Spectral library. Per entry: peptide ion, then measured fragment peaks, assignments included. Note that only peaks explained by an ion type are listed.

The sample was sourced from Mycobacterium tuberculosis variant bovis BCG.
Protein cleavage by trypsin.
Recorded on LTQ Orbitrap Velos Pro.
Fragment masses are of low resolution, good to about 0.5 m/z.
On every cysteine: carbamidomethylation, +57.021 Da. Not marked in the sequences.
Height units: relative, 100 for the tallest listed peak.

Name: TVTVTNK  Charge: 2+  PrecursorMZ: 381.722
173.12,34% [a2]
201.09,25% [b2]
302.19,2% [b3]
362.22,2% [y3]
372.70,48% [precursor-H2O^2+]
461.32,5% [y4]
562.35,100% [y5]
563.34,2% [y5 isotope]
How sure: 98%

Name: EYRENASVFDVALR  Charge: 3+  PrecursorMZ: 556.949
288.22,7% [y2]
359.27,24% [y3]
416.91,12% [b7-H2O^2+]
425.66,5% [b7^2+]
458.35,27% [y4]
466.45,44% [b8-H2O^2+]
475.35,22% [b8^2+]
573.41,50% [y5]
574.41,10% [y5 isotope]
606.41,17% [b10^2+]
646.97,10% [b11-H2O^2+]
656.00,15% [b11^2+]
691.52,12% [b12^2+]
720.49,100% [y6]
721.46,30% [y6 isotope]
745.41,6% [b6-H2O]
763.42,8% [b6]
819.50,18% [y7]
820.45,8% [y7 isotope]
832.43,10% [b7-H2O]
833.47,4% [b7-H2O isotope]
850.42,9% [b7]
931.48,14% [b8-H2O]
932.55,6% [b8-H2O isotope]
949.46,16% [b8]
950.47,6% [b8 isotope]
How sure: 99%

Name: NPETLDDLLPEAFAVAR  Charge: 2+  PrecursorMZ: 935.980
416.30,2% [y4]
442.25,2% [b4]
537.31,2% [b5-H2O]
555.35,1% [b5]
563.42,2% [y5]
634.40,3% [y6]
635.40,2% [y6 isotope]
653.43,2% [b6-NH3]
670.35,4% [b6]
763.48,1% [y7]
767.40,3% [b7-H2O]
768.45,3% [b7-NH3]
785.49,7% [b7]
786.37,2% [b7 isotope]
860.53,100% [y8]
861.52,42% [y8 isotope]
880.41,7% [b8-H2O]
898.48,15% [b8]
899.50,6% [b8 isotope]
973.60,25% [y9]
974.64,12% [y9 isotope]
993.60,10% [b9-H2O]
994.54,13% [b9-NH3]
995.55,4% [b9-NH3 isotope]
1011.52,33% [b9]
1012.55,16% [b9 isotope]
1086.73,6% [y10]
1087.73,3% [y10 isotope]
1201.71,7% [y11]
1202.80,4% [y11 isotope]
1316.75,9% [y12]
1317.84,7% [y12 isotope]
1429.82,3% [y13]
1430.91,3% [y13 isotope]
1455.76,1% [b13]
1530.99,5% [y14]
1532.00,4% [y14 isotope]
How sure: 99%